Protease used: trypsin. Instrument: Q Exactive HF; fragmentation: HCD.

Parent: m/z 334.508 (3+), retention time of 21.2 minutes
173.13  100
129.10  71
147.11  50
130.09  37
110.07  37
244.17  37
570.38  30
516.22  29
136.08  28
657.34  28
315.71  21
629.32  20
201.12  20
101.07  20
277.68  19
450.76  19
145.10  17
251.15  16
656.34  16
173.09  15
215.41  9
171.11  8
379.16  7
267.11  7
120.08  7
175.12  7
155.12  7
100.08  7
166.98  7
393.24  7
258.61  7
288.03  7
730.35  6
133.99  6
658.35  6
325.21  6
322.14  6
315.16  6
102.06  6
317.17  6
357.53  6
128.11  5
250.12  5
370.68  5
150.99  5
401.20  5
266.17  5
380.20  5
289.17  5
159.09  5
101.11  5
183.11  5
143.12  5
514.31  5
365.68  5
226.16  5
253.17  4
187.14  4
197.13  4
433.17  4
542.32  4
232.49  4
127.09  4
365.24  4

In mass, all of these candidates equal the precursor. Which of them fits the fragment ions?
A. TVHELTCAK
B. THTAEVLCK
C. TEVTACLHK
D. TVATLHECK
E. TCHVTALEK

The answer is D, TVATLHECK. Count the b and y ions that match: 3 for A, 2 for B, 1 for C, 11 for D and 1 for E.

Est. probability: 99%
Fragment matches: [(173.13, "a(2)"), (129.10, "y(1)-H2O"), (147.11, "y(1)"), (130.09, "y(1)-NH3"), (110.07, "immonium H"), (244.17, "a(3)"), (516.22, "y(4)"), (629.32, "y(5)"), (201.12, "b(2)"), (145.10, "AT-CO internal"), (251.15, "LH internal"), (173.09, "AT internal"), (171.11, "VA internal"), (379.16, "y(3)"), (267.11, "HE internal"), (258.61, "y(4)++"), (730.35, "y(6)"), (315.16, "y(5)++"), (102.06, "immonium E"), (250.12, "y(2)"), (401.20, "y(7)++"), (101.11, "immonium K"), (183.11, "b(2)-H2O"), (143.12, "VA-CO internal"), (365.68, "y(6)++")]